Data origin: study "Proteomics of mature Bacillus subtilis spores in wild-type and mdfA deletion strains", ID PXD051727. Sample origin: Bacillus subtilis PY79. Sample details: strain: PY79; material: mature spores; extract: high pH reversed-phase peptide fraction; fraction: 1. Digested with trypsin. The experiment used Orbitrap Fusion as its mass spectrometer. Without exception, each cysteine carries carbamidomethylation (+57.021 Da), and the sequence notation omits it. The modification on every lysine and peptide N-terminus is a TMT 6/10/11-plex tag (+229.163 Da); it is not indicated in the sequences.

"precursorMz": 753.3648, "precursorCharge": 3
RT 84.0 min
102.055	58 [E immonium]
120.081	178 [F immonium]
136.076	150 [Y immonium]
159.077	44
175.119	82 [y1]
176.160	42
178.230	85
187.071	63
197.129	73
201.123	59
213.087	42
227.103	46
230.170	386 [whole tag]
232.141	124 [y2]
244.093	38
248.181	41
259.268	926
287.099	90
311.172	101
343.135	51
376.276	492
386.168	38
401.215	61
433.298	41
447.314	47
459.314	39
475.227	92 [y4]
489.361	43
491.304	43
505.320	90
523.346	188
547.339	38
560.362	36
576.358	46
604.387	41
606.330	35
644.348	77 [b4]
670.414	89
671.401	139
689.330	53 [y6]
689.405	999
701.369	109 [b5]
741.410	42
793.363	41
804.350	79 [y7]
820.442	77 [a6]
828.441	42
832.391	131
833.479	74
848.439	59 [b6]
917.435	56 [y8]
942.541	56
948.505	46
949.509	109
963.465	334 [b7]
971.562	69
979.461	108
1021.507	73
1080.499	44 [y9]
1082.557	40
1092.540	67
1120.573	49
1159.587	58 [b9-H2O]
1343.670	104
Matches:
1. LEGDGFDITYLDVDQN(deam)GR at M+1 (unlikely, 35%)